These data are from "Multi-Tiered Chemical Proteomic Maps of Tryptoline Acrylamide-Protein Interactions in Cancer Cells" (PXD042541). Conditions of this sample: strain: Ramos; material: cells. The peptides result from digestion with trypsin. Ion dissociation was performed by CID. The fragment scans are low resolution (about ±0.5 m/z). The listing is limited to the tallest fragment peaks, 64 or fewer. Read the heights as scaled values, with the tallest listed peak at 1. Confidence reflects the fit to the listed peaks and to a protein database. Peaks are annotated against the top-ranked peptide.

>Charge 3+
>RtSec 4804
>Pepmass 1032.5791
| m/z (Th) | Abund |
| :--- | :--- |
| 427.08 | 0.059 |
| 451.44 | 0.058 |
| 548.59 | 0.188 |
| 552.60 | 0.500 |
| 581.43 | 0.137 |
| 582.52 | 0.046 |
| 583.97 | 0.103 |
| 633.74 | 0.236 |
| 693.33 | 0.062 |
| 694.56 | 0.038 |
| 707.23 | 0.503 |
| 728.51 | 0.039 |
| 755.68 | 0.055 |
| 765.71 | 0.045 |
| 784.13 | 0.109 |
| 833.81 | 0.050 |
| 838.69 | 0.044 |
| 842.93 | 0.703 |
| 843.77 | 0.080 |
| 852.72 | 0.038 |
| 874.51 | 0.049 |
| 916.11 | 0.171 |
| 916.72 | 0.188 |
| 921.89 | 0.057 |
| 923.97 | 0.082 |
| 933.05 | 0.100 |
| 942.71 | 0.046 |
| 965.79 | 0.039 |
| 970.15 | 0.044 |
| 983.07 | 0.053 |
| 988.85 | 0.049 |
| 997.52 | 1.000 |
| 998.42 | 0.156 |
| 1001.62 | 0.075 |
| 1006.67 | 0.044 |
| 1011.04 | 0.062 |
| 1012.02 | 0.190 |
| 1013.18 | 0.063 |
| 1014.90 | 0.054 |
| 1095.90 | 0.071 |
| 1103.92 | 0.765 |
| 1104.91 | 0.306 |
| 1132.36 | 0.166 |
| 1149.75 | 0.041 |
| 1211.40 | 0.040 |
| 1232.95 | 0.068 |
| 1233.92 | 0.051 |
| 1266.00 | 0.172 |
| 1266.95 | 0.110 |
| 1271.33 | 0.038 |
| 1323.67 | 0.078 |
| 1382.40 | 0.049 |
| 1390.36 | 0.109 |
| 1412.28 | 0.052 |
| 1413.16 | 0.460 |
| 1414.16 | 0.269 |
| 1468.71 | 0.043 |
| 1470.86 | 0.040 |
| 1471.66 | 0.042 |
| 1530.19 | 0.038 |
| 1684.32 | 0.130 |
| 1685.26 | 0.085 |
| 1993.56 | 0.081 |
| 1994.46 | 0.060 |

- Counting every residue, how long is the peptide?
  Length: 23 residues.

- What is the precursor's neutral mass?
  3094.715 Da, the result of (m/z minus 1.00728) times 3.

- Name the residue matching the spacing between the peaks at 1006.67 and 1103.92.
  The observed gap, 97.25, agrees with the residue mass of proline (P), 97.05.

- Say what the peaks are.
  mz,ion
427.08,b2++
451.44,y1
548.59,b5++
552.60,y9++
583.97,b6++
633.74,b7++
707.23,b8++
755.68,b9++
765.71,y13++
784.13,b10++
833.81,y15-H2O++
838.69,y6
842.93,y15++
852.72,b2
916.11,y16++
923.97,b13-H2O++
965.79,y17++
997.52,b14++
1006.67,y8
1095.90,b5
1103.92,y9
1104.91,y9 isotope
1232.95,y10
1233.92,y10 isotope
1266.00,b7
1266.95,b7 isotope
1323.67,b22++
1413.16,b8
1414.16,b8 isotope
1530.19,y13
1684.32,y15
1685.26,y15 isotope
1993.56,b14
1994.46,b14 isotope

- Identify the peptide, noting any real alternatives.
    [TMTpro]-K[TMTpro]DGADAVFPGPSLEPPAGSSGVK[TMTpro]	99%

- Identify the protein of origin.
  Rho GTPase-activating protein 45 (ARHGAP45, Q92619), residues 35 to 57.

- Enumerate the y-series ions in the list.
  y1, y6, y8, y9, y10, y13, y15, y16 and y17.

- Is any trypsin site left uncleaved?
  No cut occurred after K1, so the count is 1.